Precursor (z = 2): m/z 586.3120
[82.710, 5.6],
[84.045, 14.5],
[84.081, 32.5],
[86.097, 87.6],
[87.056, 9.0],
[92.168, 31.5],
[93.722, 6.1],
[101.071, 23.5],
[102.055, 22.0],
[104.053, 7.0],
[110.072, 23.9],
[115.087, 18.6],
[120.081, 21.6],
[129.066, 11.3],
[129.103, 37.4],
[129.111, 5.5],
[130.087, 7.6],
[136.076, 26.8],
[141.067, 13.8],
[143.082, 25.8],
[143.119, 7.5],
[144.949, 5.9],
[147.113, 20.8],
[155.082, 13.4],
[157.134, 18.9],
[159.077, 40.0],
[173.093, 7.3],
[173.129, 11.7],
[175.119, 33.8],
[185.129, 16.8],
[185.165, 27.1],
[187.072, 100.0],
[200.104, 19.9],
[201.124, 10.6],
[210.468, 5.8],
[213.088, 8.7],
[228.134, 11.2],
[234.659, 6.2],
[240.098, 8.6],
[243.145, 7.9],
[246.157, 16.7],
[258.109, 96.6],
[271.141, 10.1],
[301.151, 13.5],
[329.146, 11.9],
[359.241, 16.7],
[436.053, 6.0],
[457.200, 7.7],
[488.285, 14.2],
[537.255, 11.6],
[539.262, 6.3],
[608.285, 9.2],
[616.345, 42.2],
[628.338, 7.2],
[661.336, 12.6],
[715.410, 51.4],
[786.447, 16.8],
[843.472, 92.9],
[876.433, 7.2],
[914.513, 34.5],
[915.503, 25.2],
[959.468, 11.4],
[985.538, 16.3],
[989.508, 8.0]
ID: GEAAGAVQELAR
Confidence in the match: confident, 99%
Modified residues: none
Calculated mass: 1170.5993 Da
Precursor mass error: +8.7 ppm
Backbone bonds with an ion: 10 of 11
Source protein: ProSAAS (Pcsk1n, Q9QXV0)
Residues: 66-77
Residues the ladder does not order: G1-E2
Fragment ions:
mz,ion
84.045,imm(E-H2O)
86.097,imm(L/I)
101.071,imm(Q)
102.055,imm(E)
115.087,internal AA-CO
129.066,internal AG
143.082,internal AA
157.134,internal LA-CO
159.077,a2
175.119,y1
185.129,internal LA
187.072,b2
200.104,internal AAG
228.134,internal VQ
240.098,b3-H2O
246.157,y2
258.109,b3
271.141,internal AAGA
301.151,a4
329.146,b4
359.241,y3
457.200,b6
488.285,y4
616.345,y5
715.410,y6
786.447,y7
843.472,y8
914.513,y9
985.538,y10

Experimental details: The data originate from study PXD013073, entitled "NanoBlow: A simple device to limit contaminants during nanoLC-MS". The material is from Mus musculus. Conditions of this sample: material: brain tryptic digest; dose: 100 ng peptide injected. Enzyme: trypsin. Instrument = Q Exactive; fragmentation = HCD.